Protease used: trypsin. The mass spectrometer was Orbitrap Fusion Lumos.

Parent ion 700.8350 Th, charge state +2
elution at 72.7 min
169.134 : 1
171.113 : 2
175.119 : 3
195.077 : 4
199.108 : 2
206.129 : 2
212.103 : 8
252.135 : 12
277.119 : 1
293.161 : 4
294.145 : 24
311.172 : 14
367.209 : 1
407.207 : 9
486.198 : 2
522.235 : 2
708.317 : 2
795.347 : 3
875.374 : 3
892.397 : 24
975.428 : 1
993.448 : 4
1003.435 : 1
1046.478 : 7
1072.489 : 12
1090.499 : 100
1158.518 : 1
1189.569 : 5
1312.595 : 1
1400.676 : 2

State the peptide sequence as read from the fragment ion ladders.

Precursor neutral mass is 1399.655 Da (m/z 700.8350, charge state 2+).

y series | from C-terminus | start H2O + H+ (19.018):
y1 175.119: +156.101 = R
y3 407.207: +232.088 = a gap that may be M + T (this step gives no order)
y4 522.235: +115.028 = D
y5 708.317: +186.082 = W
y6 795.347: +87.030 = S
y7 892.397: +97.050 = P
y8 993.448: +101.051 = T
y9 1090.499: +97.051 = P
y10 1189.569: +99.070 = V
Taking the last y ion from MH+ leaves 211.09 = a gap that may be N + P (this step gives no order)

b series | from N-terminus | start H+ (1.007):
b2 212.103: +211.096 = a gap that may be N + P (this step gives no order)
b3 311.172: +99.069 = V

The steps fix [gap 211.096]VPTPSWD[gap 232.088]R, where a mass stands for residues that they leave open.

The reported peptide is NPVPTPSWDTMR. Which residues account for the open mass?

Gap 211.096 -> NP (211.096)
Gap 232.088 -> TM (232.088)
The peptide's calculated mass is 1399.655 Da.

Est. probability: 0.99
Peak annotations:
1090.499  y9
294.145  b3-NH3
892.397  y7
311.172  b3
1072.489  y9-H2O
407.207  y3
212.103  b2
1189.569  y10
195.077  b2-NH3
993.448  y8
293.161  b3-H2O
795.347  y6
175.119  y1
875.374  y7-NH3
486.198  internal PSWD
171.113  internal PT-CO
708.317  y5
199.108  internal PT
522.235  y4
975.428  y8-H2O